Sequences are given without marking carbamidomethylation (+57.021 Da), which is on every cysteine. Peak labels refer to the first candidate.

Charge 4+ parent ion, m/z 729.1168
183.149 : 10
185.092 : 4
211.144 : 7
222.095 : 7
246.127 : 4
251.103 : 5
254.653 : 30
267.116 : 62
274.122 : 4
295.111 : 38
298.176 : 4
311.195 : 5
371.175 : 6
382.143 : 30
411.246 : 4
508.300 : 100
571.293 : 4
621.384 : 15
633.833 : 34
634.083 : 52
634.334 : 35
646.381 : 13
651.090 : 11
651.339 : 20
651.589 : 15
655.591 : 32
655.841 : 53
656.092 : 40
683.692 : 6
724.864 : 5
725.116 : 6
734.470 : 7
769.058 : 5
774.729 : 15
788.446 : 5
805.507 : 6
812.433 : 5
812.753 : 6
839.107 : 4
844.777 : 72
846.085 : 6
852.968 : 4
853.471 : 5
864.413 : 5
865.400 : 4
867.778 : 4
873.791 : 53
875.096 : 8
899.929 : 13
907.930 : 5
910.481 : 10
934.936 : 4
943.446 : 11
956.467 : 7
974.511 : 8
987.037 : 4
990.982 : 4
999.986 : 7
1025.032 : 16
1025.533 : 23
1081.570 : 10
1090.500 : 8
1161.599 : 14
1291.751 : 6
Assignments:
y4	508.300
y21³⁺	844.777
a2	267.116
y22⁴⁺ 13C	655.841
y22³⁺	873.791
y21⁴⁺ 13C	634.083
y22⁴⁺ 13C2	656.092
b2	295.111
y21⁴⁺ 13C2	634.334
y21⁴⁺	633.833
y22⁴⁺	655.591
y4²⁺	254.653
b3	382.143
y17²⁺ 13C	1025.533
y17²⁺	1025.032
y19³⁺	774.729
y5	621.384
y19²⁺	1161.599
y11²⁺	646.381
y18²⁺	1081.570
y15²⁺	910.481
internal PI-CO	183.149
b18²⁺	1090.500
y16²⁺	974.511
y6	734.470
internal PI	211.144
y17³⁺	683.692
parent-NH3⁴⁺ 13C	725.116
internal PIC	371.175
y11	1291.751
y7	805.507
parent-NH3⁴⁺	724.864
y20³⁺	812.433
internal YS	251.103
y5²⁺	311.195
y14²⁺ 13C	853.471
y13²⁺	788.446
internal IC	274.122
y3	411.246
internal SPI	298.176
b7	865.400
internal SP	185.092
y14²⁺	852.968
internal IC-CO	246.127
Putative peptide: MYSPICLTQDEFHPFIEALLPHVR
Reliability: 99%
Mods: only the fixed ones
Molecular formula: C134H201N33O36S2
Mass error: +0.9 ppm
Measured neutral mass: 2912.438 Da

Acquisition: Experimental condition: run type: standard. Fragmentation method: HCD. The sample consists of synthetic peptides.